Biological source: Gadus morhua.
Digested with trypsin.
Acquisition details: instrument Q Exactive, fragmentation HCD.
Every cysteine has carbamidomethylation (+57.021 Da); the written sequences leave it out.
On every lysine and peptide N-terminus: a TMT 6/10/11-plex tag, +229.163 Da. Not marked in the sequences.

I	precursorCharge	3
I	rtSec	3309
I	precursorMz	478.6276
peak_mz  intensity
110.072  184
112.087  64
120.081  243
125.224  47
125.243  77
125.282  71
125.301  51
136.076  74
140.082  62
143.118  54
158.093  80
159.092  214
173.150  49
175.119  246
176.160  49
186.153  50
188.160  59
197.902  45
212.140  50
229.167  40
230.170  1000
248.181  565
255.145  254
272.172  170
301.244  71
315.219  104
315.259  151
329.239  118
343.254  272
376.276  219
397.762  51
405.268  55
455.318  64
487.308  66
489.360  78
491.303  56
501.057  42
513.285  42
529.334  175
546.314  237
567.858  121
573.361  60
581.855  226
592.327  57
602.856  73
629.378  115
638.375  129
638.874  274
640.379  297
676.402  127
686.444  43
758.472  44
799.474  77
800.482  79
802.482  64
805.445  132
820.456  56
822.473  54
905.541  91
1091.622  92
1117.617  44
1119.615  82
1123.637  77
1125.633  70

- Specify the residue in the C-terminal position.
  Arginine (R).

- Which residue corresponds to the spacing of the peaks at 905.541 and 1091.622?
  The gap is 186.081, which matches tryptophan (W), residue mass 186.079.

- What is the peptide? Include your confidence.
  IWFEKPR 0.99

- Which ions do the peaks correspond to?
  y1 +R: 175.119
y2 +P: 272.172
y3(2+) +K: 315.219
y4 +E: 758.472
y5 +F: 905.541
y6 +W: 1091.622
y6(2+): 546.314
b1 +I: 343.254
b2 +W: 529.334
b3 +F: 676.402
b4 +E: 805.445
b5(2+) +K: 581.855
y1-17: 158.093
y2-17: 255.145
a1: 315.259
internal WFEK: 820.456
immonium R-17: 112.087
immonium F: 120.081
immonium W: 159.092
tag ion: 230.170

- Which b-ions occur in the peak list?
  b1, b2, b3, b4 and b5.

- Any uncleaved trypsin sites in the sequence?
  Zero missed sites.

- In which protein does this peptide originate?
  Elongation factor 1-delta (EEF1D, A0A8C4ZK40), residues 12 to 18.

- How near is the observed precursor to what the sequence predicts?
  The computed m/z is 478.6272; the error is therefore +0.9 ppm.